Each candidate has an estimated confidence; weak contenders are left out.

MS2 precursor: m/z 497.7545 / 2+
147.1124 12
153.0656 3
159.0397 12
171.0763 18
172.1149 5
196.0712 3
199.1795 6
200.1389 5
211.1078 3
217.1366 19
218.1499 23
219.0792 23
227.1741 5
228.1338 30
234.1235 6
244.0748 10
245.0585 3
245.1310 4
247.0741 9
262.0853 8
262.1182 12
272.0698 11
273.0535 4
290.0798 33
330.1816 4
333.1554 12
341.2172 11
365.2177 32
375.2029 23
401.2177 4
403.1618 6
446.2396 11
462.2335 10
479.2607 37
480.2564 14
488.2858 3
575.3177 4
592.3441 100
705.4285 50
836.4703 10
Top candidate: [Carbamyl]-DMILNFAK
Reliability: fairly high
Monoisotopic mass: 993.4954 Da
Precursor error: -0.9 ppm
Explained intensity: 83%
Protein: 6-phosphofructo-2-kinase/fructose-2,6-bisphosphatase 2 (Pfkfb2, Q9JJH5)
Location: 141-148
Labelled peaks: 147.1124: y1, 159.0397: b1, 199.1795: internal IL-CO, 200.1389: y2-H2O, 217.1366: internal MI-CO, 218.1499: y2, 227.1741: internal IL, 228.1338: internal LN, 234.1235: internal NF-CO, 245.1310: internal MI, 262.0853: a2, 262.1182: internal NF, 272.0698: b2-H2O, 290.0798: b2, 333.1554: internal NFA, 341.2172: internal ILN, 365.2177: y3, 375.2029: internal LNF, 403.1618: b3, 446.2396: internal LNFA, 462.2335: y4-NH3, 479.2607: y4, 488.2858: internal ILNF, 575.3177: y5-NH3, 592.3441: y5, 705.4285: y6, 836.4703: y7

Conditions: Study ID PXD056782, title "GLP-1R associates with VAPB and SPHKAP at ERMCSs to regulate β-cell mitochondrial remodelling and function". Taxon: Rattus norvegicus. Digestion: trypsin. The mass spectrometer used was Q Exactive, with HCD as the fragmentation method.